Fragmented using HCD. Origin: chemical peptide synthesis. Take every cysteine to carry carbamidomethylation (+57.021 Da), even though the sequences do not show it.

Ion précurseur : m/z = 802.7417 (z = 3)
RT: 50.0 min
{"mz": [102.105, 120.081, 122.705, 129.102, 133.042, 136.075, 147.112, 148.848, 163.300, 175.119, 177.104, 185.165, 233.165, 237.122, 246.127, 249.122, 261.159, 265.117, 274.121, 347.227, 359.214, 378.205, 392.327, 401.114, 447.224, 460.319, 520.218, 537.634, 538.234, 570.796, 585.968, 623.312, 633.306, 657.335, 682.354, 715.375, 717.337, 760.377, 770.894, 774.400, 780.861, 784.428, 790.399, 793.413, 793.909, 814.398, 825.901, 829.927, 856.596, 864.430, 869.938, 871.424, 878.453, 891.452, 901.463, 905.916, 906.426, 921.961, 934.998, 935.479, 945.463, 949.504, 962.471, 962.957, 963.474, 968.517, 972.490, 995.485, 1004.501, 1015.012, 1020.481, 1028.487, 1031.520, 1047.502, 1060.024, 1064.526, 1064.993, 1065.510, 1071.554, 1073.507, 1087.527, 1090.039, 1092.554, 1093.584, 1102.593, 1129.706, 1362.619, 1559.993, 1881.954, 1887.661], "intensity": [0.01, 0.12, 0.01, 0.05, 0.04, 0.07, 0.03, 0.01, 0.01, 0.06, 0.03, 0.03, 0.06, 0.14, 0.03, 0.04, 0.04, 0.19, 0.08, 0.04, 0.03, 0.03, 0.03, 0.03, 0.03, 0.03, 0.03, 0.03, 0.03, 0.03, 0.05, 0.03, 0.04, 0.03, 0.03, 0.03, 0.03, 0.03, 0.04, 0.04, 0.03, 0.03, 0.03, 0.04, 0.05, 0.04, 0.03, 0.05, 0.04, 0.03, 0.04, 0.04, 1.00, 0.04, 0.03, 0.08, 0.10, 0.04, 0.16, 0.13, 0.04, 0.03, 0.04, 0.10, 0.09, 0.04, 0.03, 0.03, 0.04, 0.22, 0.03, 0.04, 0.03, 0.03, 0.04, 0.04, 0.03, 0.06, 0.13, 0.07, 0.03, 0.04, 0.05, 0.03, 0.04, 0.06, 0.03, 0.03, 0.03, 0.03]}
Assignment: TYICLPPAQLYHWVEMRTK, 90%
Share of listed intensity explained: 45% | Bonds covered: 6 of 18 | Precursor neutral mass: 2405.203 Da | Order not fixed by the main ion series: T1-Y2, P7-T18
Ion assignments: y1 = 147.11, y13++ = 829.93, y14++ = 878.45, y15++ = 935.00, y16++ = 1015.01, y17++ = 1071.55, b2 = 265.12, b3 = 378.21, b4 = 538.23, y1-H2O = 129.10, y14-NH3++ = 869.94, b4-H2O = 520.22, b5-H2O = 633.31, a2 = 237.12, internal IC-CO = 246.13, internal IC = 274.12, imm(C(cam)) = 133.04, imm(Y) = 136.08